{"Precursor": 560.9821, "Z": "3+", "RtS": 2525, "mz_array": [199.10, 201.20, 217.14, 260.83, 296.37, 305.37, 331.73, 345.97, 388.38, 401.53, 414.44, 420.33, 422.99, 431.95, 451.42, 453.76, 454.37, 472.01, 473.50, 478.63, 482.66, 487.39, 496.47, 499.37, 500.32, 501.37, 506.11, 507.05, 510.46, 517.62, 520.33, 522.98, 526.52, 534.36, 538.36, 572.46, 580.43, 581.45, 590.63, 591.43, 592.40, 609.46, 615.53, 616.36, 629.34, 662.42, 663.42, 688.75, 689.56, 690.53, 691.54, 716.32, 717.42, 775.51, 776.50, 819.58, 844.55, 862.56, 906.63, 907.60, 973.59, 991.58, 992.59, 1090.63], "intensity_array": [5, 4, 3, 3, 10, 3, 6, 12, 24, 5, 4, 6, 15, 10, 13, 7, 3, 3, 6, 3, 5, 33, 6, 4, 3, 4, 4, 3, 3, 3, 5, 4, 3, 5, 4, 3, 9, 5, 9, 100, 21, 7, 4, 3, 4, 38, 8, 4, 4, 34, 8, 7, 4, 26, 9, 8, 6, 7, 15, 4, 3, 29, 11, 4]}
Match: no reliable match
Neutral mass: 1679.924 Da

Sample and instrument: This one is from Rattus rattus. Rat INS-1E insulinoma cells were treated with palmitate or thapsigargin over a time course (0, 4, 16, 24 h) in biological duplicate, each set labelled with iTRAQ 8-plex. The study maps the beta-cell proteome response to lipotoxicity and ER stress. Experimental condition: material: INS-1E insulinoma cells; strain: INS-1E. Digested with trypsin. For these measurements the instrument was LTQ Orbitrap Velos and fragmentation was done by CID. Low-resolution MS/MS; allow 0.5 m/z on fragment masses.